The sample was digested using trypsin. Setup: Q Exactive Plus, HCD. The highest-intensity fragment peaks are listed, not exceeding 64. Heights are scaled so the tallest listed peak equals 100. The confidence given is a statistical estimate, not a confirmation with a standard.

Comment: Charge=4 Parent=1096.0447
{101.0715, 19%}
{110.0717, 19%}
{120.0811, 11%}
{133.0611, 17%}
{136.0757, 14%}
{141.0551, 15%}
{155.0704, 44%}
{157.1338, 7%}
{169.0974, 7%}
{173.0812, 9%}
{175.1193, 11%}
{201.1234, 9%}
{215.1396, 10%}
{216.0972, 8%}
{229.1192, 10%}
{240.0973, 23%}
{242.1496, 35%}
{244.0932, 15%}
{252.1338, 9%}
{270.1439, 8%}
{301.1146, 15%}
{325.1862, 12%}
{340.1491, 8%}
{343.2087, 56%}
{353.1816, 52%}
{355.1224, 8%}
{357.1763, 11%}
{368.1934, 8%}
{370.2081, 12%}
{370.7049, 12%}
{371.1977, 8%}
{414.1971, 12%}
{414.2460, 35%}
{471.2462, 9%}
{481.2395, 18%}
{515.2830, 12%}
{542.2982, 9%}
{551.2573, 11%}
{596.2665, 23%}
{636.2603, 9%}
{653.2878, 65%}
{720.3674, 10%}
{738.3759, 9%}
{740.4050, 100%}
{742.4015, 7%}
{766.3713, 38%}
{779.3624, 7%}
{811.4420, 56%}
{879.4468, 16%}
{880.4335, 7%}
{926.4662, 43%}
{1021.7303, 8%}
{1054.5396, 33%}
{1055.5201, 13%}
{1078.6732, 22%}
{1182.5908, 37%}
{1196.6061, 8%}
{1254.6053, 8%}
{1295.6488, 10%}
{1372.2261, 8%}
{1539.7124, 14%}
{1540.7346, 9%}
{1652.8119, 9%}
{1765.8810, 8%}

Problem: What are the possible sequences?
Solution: (-17.03)-QQLQDGILSQSQFDAQYQELQLALLDEIQQDAPTQAPAR 99%

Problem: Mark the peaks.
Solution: 101.07 = immonium Q; 120.08 = immonium F; 136.08 = immonium Y; 169.10 = int AP; 175.12 = y1; 201.12 = int LS; 216.10 = int SQ; 229.12 = int LD; 240.10 = b2; 242.15 = int QL; 244.09 = int QD; 252.13 = int APT-18; 270.14 = int APT; 301.11 = int QDG; 325.19 = a3; 343.21 = y3; 353.18 = b3; 357.18 = int LQD; 368.19 = int QAPA; 370.21 = int QLQ; 370.70 = y7(2+); 414.20 = int LQDG; 414.25 = y4; 471.25 = int LLDE; 481.24 = b4; 542.30 = y5; 596.27 = b5; 636.26 = b6-17; 653.29 = b6; 738.38 = a7; 740.41 = y7; 766.37 = b7; 811.44 = y8; 879.45 = b8; 926.47 = y9; 1054.54 = y10; 1182.59 = y11; 1652.81 = y15; 1765.88 = y16